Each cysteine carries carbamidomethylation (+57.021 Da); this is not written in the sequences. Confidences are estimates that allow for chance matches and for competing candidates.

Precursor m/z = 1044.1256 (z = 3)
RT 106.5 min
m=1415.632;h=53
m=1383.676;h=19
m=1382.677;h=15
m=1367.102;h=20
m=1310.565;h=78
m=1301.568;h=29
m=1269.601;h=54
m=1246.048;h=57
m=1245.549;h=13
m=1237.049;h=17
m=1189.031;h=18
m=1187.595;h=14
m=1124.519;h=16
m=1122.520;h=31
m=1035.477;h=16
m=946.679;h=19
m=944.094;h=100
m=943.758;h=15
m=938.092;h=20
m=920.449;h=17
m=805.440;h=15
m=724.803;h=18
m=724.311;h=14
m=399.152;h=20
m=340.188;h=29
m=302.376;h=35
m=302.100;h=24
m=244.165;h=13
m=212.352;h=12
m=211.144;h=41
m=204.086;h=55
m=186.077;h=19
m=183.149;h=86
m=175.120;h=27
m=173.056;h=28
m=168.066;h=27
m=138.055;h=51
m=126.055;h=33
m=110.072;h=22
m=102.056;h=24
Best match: DGEPIENEEED[Dehydrated]DEKHIFSDDSSELTIR
Chance of being right: 0.05
Close rivals: DGEPIENEEEDD[Dehydrated]EKHIFSDDSSELTIR (0.05); DGEPIENEEE[Dehydrated]DDEKHIFSDDSSELTIR (0.05); DGEPIENEEEDDE[Dehydrated]KHIFSDDSSELTIR (0.05); other (0.80)
Localization is not certain.
Measured neutral mass: 3129.355 Da
Peak annotations (first sequence):
m=1415.632;h=53 n/a
m=1383.676;h=19 y12+ iso1
m=1382.677;h=15 y12+
m=1367.102;h=20 n/a
m=1310.565;h=78 n/a
m=1301.568;h=29 y22-NH3++
m=1269.601;h=54 y11+
m=1246.048;h=57 n/a
m=1245.549;h=13 y21++
m=1237.049;h=17 y21-NH3++
m=1189.031;h=18 n/a
m=1187.595;h=14 n/a
m=1124.519;h=16 n/a
m=1122.520;h=31 y10+
m=1035.477;h=16 y9+
m=946.679;h=19 n/a
m=944.094;h=100 n/a
m=943.758;h=15 y24+++
m=938.092;h=20 n/a
m=920.449;h=17 y8+
m=805.440;h=15 y7+
m=724.803;h=18 n/a
m=724.311;h=14 n/a
m=399.152;h=20 b4+
m=340.188;h=29 internal EPI
m=302.376;h=35 n/a
m=302.100;h=24 b3+
m=244.165;h=13 n/a
m=212.352;h=12 n/a
m=211.144;h=41 n/a
m=204.086;h=55 n/a
m=186.077;h=19 n/a
m=183.149;h=86 n/a
m=175.120;h=27 y1+
m=173.056;h=28 b2+
m=168.066;h=27 n/a
m=138.055;h=51 n/a
m=126.055;h=33 n/a
m=110.072;h=22 Imm-H
m=102.056;h=24 Imm-E

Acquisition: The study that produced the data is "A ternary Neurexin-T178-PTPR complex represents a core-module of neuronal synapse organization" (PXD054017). The study covers Mus musculus and Rattus norvegicus. The sample: material: brain membrane fraction; treatment: none (input membranes); method: Q Exactive HF-X, HCD top25. Cleavage enzyme: trypsin. Fragmentation mode: HCD.